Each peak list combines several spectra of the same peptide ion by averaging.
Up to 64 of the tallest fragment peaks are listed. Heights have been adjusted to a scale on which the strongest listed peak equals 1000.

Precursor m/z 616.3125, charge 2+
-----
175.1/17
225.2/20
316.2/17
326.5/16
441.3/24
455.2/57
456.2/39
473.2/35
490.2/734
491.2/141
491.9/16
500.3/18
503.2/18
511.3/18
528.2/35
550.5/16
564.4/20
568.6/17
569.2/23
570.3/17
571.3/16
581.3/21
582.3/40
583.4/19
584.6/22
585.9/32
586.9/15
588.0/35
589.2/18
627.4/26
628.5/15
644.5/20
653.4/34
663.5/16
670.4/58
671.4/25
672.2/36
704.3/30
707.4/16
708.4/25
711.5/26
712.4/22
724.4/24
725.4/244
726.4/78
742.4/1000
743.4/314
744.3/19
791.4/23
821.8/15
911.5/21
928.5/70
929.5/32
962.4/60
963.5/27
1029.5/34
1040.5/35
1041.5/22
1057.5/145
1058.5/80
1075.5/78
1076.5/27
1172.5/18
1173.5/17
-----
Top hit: RLGNSVDWER
Match confidence: confident
PTMs: none | Molecular formula: C52H82N18O17 | Intensity explained: 77% | Organism: Escherichia coli
Annotated peaks:
mz,ion
742.4,b7
490.2,y3
743.4,b7 13C
725.4,b7-NH3
1057.5,b9
491.2,y3 13C
726.4,b7-NH3 13C
1075.5,y9
928.5,b8
962.4,y8
528.2,b5
473.2,y3-NH3
1040.5,b9-NH3
1029.5,a9
929.5,b8 13C
704.3,y5
1076.5,y9 13C
963.5,y8 13C
627.4,b6
441.3,b4
724.4,b7-H2O
791.4,y6
1041.5,b9-NH3 13C
911.5,b8-NH3
175.1,y1

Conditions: Sample: Escherichia coli. Fragmentation was done with CID. Fragment m/z values are accurate only to about 0.5.